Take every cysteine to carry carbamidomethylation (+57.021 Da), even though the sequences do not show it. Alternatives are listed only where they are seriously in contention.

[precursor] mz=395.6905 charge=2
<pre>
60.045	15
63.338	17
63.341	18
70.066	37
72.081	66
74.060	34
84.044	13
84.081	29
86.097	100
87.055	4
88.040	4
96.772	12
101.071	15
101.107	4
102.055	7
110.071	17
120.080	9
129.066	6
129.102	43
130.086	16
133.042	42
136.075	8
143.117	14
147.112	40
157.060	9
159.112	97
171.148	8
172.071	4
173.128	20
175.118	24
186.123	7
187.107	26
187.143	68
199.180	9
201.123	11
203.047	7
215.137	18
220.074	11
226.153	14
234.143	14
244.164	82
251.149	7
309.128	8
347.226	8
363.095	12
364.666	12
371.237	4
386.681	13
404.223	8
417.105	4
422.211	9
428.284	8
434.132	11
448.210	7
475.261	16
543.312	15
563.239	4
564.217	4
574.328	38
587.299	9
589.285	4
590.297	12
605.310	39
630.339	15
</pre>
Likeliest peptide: CSDALPK
Match probability: 99%
Molecular formula: C32H55N9O12S
Precursor error: -3.3 ppm
Share of listed intensity explained: 40%
Measured neutral mass: 789.366 Da
Order taken from the database: none
Annotation:
<pre>
60.045	15 [imm(S)]
63.338	17 [?]
63.341	18 [?]
70.066	37 [imm(P)]
72.081	66 [?]
74.060	34 [?]
84.044	13 [?]
84.081	29 [imm(K-NH3)]
86.097	100 [imm(L/I)]
87.055	4 [?]
88.040	4 [imm(D)]
96.772	12 [?]
101.071	15 [?]
101.107	4 [imm(K)]
102.055	7 [?]
110.071	17 [?]
120.080	9 [?]
129.066	6 [?]
129.102	43 [y1-H2O]
130.086	16 [y1-NH3]
133.042	42 [a1]
136.075	8 [?]
143.117	14 [?]
147.112	40 [y1]
157.060	9 [?]
159.112	97 [?]
171.148	8 [?]
172.071	4 [?]
173.128	20 [?]
175.118	24 [?]
186.123	7 [?]
187.107	26 [?]
187.143	68 [?]
199.180	9 [?]
201.123	11 [?]
203.047	7 [?]
215.137	18 [?]
220.074	11 [a2]
226.153	14 [y2-H2O]
234.143	14 [?]
244.164	82 [y2]
251.149	7 [?]
309.128	8 [?]
347.226	8 [?]
363.095	12 [b3]
364.666	12 [?]
371.237	4 [?]
386.681	13 [precursor-H2O²⁺]
404.223	8 [?]
417.105	4 [?]
422.211	9 [?]
428.284	8 [y4]
434.132	11 [b4]
448.210	7 [?]
475.261	16 [?]
543.312	15 [y5]
563.239	4 [?]
564.217	4 [?]
574.328	38 [?]
587.299	9 [?]
589.285	4 [?]
590.297	12 [?]
605.310	39 [?]
630.339	15 [y6]
</pre>

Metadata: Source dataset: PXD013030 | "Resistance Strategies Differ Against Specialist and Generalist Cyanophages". Peptides were generated by digestion with trypsin. The spectra come from Q Exactive, and fragmentation was by HCD.